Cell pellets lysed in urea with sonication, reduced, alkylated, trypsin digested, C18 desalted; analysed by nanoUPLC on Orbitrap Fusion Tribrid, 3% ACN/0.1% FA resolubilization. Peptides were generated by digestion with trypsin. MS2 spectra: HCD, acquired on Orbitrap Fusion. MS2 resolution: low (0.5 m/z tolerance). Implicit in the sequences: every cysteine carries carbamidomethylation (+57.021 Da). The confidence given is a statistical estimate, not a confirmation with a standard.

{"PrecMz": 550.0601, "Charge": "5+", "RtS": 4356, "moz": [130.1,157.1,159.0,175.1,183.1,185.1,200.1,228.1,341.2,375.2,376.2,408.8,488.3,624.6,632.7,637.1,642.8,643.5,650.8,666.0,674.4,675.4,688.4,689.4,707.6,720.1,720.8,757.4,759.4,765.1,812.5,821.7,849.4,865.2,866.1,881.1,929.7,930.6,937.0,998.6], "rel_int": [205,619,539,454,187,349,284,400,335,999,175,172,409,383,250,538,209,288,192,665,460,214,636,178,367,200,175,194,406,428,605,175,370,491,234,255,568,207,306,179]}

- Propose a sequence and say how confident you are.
  #1 LAQFEYHESIDEMRHADWLAER (99%)

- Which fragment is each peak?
  y1 = 175.1, y3 = 375.2, y4 = 488.3, y5 = 674.4, y10 2+ = 642.8, y11 2+ = 707.6, y12 2+ = 765.1, y13 2+ = 821.7, y14 2+ = 865.2, y15 2+ = 929.7, y16 3+ = 666.0, y17 3+ = 720.1, b2 = 185.1, a2 or y1-H2O = 157.1, Imm-W = 159.0, y3 M+1 = 376.2, y5 M+1 = 675.4